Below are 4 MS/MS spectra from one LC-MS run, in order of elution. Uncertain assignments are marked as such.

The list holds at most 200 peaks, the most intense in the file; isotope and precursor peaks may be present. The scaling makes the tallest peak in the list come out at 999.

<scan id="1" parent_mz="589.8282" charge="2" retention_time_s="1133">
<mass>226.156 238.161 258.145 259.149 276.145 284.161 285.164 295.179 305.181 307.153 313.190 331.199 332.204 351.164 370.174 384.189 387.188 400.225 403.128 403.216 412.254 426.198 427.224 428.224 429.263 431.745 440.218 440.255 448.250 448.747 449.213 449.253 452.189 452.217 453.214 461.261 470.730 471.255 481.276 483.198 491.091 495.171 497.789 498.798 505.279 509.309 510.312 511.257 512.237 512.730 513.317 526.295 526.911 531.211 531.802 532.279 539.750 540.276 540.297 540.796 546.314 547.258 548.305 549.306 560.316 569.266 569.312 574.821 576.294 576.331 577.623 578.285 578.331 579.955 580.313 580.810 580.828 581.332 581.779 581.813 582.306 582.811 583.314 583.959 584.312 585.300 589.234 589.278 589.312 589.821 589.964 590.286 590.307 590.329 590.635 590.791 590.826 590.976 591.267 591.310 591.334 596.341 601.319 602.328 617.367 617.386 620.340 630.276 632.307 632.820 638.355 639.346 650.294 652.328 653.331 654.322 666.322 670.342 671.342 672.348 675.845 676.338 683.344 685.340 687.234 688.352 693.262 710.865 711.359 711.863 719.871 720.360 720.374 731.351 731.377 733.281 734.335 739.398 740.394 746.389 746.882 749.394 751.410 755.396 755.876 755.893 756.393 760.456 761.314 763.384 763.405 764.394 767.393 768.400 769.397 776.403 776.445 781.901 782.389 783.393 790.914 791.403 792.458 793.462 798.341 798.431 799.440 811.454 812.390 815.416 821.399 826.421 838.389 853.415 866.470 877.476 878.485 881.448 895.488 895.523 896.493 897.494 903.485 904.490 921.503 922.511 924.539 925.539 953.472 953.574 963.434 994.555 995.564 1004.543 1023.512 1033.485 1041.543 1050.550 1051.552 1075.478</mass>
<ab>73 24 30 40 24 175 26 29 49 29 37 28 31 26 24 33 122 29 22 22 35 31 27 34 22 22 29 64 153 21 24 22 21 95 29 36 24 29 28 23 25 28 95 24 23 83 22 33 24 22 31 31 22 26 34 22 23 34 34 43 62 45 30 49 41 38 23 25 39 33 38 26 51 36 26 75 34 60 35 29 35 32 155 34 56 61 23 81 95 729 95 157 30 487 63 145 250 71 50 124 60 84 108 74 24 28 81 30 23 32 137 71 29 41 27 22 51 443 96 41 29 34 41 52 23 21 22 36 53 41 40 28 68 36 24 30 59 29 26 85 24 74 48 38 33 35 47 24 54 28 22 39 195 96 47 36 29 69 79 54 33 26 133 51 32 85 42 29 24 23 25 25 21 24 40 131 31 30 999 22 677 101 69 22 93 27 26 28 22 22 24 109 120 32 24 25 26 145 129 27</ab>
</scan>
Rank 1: SPVPKSPVEE[Dehydrated]K
Conf.: 0.75
Lower-ranked matches: SPVPKSPVE[Dehydrated]EK 0.10; anything else 0.15
The site of the modification is ambiguous.
Protein: Neurofilament medium polypeptide (NEFM, P07197)
Organism: Homo sapiens
Ions assigned (best match): 258.145 = y2 | 387.188 = y3 | 583.314 = y5 | 670.342 = y6 | 798.431 = y7 | 895.488 = y8 | 448.250 = y8(2+) | 994.555 = y9 | 497.789 = y9(2+) | 546.314 = y10(2+) | 284.161 = b3 | 509.309 = b5 | 596.341 = b6 | 792.458 = b8 | 921.503 = b9 | 461.261 = b9(2+) | 652.328 = y6-18 | 877.476 = y8-18 | 578.331 = b6-18 | 903.485 = b9-18 | 580.828 = parent-18(2+) | 589.821 = parent(2+) | 226.156 = PK internal | 295.179 = PKS-18 internal | 313.190 = PKS internal | 412.254 = VPKS internal | 638.355 = PKSPVE internal | 285.164 = b3 M+1 | 510.312 = b5 M+1 | 584.312 = y5 M+1 | 653.331 = y6-18 M+1 | 671.342 = y6 M+1 | 672.348 = y6 M+2 | 793.462 = b8 M+1 | 799.440 = y7 M+1 | 878.485 = y8-18 M+1 | 896.493 = y8 M+1 | 897.494 = y8 M+2 | 904.490 = b9-18 M+1 | 922.511 = b9 M+1 | 995.564 = y9 M+1

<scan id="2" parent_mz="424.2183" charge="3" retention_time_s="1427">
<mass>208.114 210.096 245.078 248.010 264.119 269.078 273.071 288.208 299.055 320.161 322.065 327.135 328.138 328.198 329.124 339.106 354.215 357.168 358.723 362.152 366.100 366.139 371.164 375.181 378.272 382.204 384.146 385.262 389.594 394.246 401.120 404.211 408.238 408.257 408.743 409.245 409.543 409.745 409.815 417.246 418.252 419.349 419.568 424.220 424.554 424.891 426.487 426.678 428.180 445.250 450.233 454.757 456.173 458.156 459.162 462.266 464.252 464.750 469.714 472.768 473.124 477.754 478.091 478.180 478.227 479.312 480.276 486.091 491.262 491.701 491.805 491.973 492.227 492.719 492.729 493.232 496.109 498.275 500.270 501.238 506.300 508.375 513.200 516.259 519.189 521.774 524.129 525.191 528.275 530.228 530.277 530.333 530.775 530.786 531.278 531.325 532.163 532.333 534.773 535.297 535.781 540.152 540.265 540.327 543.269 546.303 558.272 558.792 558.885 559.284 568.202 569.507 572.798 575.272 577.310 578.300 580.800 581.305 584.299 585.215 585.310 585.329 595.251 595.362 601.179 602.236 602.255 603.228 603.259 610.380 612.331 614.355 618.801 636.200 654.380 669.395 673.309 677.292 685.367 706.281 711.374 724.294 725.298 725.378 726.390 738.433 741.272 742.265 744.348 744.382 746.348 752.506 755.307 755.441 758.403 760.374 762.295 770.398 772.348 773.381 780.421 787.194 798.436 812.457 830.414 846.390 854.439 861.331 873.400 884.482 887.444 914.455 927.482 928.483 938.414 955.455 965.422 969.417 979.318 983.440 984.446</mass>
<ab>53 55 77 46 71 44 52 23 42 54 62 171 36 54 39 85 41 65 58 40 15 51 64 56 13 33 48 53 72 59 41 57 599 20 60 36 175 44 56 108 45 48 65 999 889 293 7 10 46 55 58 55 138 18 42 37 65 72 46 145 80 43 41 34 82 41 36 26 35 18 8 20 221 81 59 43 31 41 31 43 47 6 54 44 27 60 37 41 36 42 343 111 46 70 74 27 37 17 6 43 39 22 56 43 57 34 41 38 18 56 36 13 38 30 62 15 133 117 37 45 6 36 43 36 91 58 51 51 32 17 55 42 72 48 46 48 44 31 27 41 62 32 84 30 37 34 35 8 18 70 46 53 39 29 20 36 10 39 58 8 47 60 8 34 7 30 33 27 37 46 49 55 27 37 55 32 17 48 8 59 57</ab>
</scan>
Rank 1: QT[Dehydrated]DEERLELR
Conf.: 0.65
Lower-ranked matches: anything else 0.35
Ions assigned: 288.208 = y2 | 417.246 = y3 | 530.333 = y4 | 408.238 = y6(2+) | 472.768 = y7(2+) | 530.277 = y8(2+) | 327.135 = b3 | 456.173 = b4 | 585.215 = b5 | 371.164 = b6(2+) | 983.440 = b8 | 492.227 = b8(2+) | 669.395 = y5-17 | 798.436 = y6-17 | 927.482 = y7-17 | 464.252 = y7-17(2+) | 724.294 = b6-17 | 362.152 = b6-18(2+) | 965.422 = b8-18 | 540.265 = b9-17(2+) | 428.180 = a4 | 955.455 = a8 | 424.220 = parent(3+) | 528.275 = EERL internal | 328.138 = b3 M+1 | 408.743 = y6(2+) M+1 | 409.245 = y6(2+) M+2 | 418.252 = y3 M+1 | 424.554 = parent(3+) M+1 | 424.891 = parent(3+) M+2 | 464.750 = y7-17(2+) M+1 | 492.729 = b8(2+) M+1 | 493.232 = b8(2+) M+2 | 530.775 = y8(2+) M+1 | 984.446 = b8 M+1

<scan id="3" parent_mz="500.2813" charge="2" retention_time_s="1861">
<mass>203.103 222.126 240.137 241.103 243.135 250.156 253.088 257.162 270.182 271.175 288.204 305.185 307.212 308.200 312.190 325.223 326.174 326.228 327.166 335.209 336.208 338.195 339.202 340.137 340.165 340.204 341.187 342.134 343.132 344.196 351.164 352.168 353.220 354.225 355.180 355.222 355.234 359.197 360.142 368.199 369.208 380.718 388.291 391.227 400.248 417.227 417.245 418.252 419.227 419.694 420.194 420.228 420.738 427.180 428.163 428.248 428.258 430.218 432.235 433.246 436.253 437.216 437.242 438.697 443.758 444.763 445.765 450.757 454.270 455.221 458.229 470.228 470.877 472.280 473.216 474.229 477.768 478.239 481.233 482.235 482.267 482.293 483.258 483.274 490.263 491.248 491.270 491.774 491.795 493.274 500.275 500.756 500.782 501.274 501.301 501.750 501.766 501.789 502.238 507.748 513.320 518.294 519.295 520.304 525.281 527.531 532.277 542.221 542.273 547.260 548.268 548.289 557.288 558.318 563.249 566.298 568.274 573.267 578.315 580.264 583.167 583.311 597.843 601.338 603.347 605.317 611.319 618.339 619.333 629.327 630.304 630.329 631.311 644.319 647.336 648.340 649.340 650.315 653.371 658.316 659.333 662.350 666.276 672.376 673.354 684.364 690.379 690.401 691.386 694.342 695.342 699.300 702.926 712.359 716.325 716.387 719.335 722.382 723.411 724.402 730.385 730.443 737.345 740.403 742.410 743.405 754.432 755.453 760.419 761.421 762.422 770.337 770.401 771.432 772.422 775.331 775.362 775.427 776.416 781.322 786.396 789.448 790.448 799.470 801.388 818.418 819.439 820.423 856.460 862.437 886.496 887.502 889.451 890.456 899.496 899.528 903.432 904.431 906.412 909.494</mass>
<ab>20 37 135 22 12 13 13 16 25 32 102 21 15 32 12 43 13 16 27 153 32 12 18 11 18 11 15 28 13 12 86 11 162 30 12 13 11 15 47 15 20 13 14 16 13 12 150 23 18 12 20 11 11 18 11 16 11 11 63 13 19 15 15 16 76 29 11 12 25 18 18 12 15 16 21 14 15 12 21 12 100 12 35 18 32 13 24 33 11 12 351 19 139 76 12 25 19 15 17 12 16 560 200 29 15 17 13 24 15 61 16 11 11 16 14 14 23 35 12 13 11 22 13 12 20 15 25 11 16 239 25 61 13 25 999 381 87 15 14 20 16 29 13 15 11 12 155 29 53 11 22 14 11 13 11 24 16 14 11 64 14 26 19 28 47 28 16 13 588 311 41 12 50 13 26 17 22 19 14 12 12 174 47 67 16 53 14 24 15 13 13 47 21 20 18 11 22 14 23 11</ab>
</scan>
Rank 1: [Glu->pyro-Glu]-EKIETELR
Conf.: 0.55
Lower-ranked matches: anything else 0.45
Ions assigned: 288.204 = y2 | 417.245 = y3 | 518.294 = y4 | 647.336 = y5 | 760.419 = y6 | 380.718 = y6(2+) | 240.137 = b2 | 353.220 = b3 | 482.267 = b4 | 583.311 = b5 | 712.359 = b6 | 271.175 = y2-17 | 629.327 = y5-18 | 630.304 = y5-17 | 742.410 = y6-18 | 436.253 = y7-17(2+) | 222.126 = b2-18 | 335.209 = b3-18 | 694.342 = b6-18 | 325.223 = a3 | 454.270 = a4 | 500.275 = parent(2+) | 243.135 = IE internal | 360.142 = ETE internal | 472.280 = KIET internal | 326.228 = a3 M+1 | 354.225 = b3 M+1 | 418.252 = y3 M+1 | 483.274 = b4 M+1 | 519.295 = y4 M+1 | 630.329 = y5-18 M+1 | 631.311 = y5-17 M+1 | 648.340 = y5 M+1 | 649.340 = y5 M+2 | 761.421 = y6 M+1 | 762.422 = y6 M+2

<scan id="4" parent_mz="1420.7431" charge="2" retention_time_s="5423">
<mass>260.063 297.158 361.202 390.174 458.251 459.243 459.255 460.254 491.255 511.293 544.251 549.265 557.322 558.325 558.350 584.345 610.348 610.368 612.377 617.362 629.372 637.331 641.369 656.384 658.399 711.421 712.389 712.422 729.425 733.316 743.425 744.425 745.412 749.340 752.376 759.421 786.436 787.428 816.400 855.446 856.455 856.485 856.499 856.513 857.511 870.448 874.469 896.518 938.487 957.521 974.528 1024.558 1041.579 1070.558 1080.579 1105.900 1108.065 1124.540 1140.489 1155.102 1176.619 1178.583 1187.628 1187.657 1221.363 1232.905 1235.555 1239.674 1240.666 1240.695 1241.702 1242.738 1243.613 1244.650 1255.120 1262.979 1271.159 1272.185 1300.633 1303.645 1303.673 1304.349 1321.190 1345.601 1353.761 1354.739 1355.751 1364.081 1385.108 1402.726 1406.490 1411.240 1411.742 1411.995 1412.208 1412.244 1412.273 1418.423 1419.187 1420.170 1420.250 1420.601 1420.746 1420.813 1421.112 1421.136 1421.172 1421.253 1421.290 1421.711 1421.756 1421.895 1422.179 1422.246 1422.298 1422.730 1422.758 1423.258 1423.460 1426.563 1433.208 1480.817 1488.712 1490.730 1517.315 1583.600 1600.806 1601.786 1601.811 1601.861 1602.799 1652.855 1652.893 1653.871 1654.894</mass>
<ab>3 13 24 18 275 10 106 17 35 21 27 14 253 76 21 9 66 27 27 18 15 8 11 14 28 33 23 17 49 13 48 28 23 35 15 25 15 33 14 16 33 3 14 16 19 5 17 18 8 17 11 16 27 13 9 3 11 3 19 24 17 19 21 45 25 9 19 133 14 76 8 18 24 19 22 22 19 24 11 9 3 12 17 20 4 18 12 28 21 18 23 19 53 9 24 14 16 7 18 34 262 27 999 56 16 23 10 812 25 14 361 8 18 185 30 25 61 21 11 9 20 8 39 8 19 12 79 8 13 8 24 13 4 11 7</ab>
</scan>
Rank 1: TVVNTITGSTNVGDQLPTGQLSVVPWR at M+1
Conf.: 0.60
Lower-ranked matches: TVVNTITGSTNVGDQ[Deamidated]LPTGQLSVVPWR 0.15; TVVNTITGSTN[Deamidated]VGDQLPTGQLSVVPWR 0.05; anything else 0.20
Ions assigned (best match): 361.202 = y2 | 458.251 = y3 | 557.322 = y4 | 656.384 = y5 | 743.425 = y6 | 856.499 = y7 | 1041.579 = y9 | 1239.674 = y11 | 1480.817 = y13 | 1652.893 = y15 | 729.425 = b7 | 786.436 = b8 | 974.528 = b10 | 1187.628 = b12 | 1244.650 = b13 | 1600.806 = b16 | 1024.558 = y9-17 | 610.348 = b6-18 | 712.389 = b7-17 | 855.446 = b9-18 | 856.455 = b9-17 | 1070.558 = b11-18 | 1411.240 = parent-18(2+) | 1411.742 = parent-17(2+) | 1420.250 = parent(2+) | 459.255 = y3 M+1 | 460.254 = y3 M+2 | 558.325 = y4 M+1 | 744.425 = y6 M+1 | 1412.244 = parent-17(2+) M+1 | 1420.746 = parent(2+) M+1 | 1601.811 = b16 M+1

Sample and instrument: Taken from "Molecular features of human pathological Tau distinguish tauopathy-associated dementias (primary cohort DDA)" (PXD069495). Sample from Homo sapiens. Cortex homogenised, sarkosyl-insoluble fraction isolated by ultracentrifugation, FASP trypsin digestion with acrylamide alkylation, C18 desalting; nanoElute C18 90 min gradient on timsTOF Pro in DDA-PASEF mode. Recorded for this sample: material: cerebral cortex; clinical group: chronic traumatic encephalopathy; extract: sarkosyl-insoluble fraction. Digestion: trypsin. The instrument used was timsTOF Pro.